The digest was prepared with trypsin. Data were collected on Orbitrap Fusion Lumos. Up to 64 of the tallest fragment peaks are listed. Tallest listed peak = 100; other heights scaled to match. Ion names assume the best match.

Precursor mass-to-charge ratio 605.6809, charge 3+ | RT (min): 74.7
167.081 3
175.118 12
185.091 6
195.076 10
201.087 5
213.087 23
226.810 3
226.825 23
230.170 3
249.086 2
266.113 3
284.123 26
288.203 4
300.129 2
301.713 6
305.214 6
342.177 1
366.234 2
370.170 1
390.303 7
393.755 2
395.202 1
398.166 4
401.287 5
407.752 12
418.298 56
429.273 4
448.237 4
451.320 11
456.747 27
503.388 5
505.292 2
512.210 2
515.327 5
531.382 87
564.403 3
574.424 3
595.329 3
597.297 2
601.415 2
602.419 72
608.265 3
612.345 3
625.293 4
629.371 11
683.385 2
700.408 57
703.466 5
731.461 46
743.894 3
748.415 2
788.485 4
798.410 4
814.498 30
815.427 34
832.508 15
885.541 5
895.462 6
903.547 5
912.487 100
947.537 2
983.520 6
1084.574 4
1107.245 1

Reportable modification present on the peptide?
Yes, it carries a TMTpro tag on the N-terminus.

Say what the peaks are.
175.118 -> y1 | 288.203 -> y2 | 401.287 -> y3 | 515.327 -> y4 | 629.371 -> y5 | 700.408 -> y6 | 912.487 -> y8 | 456.747 -> y8 2+ | 983.520 -> y9 | 1084.574 -> y10 | 418.298 -> b1 | 531.382 -> b2 | 602.419 -> b3 | 731.461 -> b4 | 832.508 -> b5 | 903.547 -> b6 | 612.345 -> y5-NH3 | 683.385 -> y6-NH3 | 798.410 -> y7-NH3 | 895.462 -> y8-NH3 | 448.237 -> y8-NH3 2+ | 814.498 -> b5-H2O | 885.541 -> b6-H2O | 390.303 -> a1 | 503.388 -> a2 | 574.424 -> a3 | 703.466 -> a4 | 185.091 -> internal PD-CO | 201.087 -> internal AE | 213.087 -> internal PD | 284.123 -> internal APD | 300.129 -> internal ANN | 342.177 -> internal NNL | 398.166 -> internal PDAN | 512.210 -> internal PDANN | 625.293 -> internal PDANNL | 305.214 -> tag ion

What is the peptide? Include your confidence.
1. (tmtpro)-LIAETAPDANNLLR: almost certain

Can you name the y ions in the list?
y1, y2, y3, y4, y5, y6, y8, y9 and y10.

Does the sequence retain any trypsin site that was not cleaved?
No missed cleavages.

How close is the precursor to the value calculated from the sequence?
The calculated m/z equals 605.6814; accordingly, the error equals -0.8 ppm.